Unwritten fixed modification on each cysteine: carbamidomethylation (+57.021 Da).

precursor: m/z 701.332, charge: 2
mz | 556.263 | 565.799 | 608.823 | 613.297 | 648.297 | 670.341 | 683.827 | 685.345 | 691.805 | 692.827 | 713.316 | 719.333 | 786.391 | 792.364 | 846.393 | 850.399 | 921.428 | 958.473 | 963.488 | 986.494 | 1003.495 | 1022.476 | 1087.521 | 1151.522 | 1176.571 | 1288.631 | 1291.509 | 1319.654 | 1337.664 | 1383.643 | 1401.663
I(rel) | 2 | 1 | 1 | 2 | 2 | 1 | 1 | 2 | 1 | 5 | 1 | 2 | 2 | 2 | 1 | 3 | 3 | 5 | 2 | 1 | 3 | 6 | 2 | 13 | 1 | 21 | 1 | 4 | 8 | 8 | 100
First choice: LHETAFM(ox)GN(-nh3)GLGR, probability 0.35 / anything else, probability 0.65
Observed mass: 1400.649 Da
Peak identities: 692.827 [p-NH3++], 786.391 [y8-CH4SO], 846.393 [b7], 850.399 [y8], 921.428 [y9], 1022.476 [y10], 1087.521 [y11-CH4SO], 1151.522 [y11], 1401.663 [p]

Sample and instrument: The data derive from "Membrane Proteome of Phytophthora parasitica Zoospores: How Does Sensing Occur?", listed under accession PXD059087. The sample comes from Phytophthora nicotianae. Sample conditions: material: zoospore flagella membrane fraction; time: zoospore stage; medium: V8 liquid medium, then 2% water agar for 7 days, zoospores released in water; extract: membrane-enriched (Mem-PER), SDS-PAGE gel band in-gel tryptic digest. Digestion enzyme: trypsin. What were the spectra measured on? timsTOF Pro.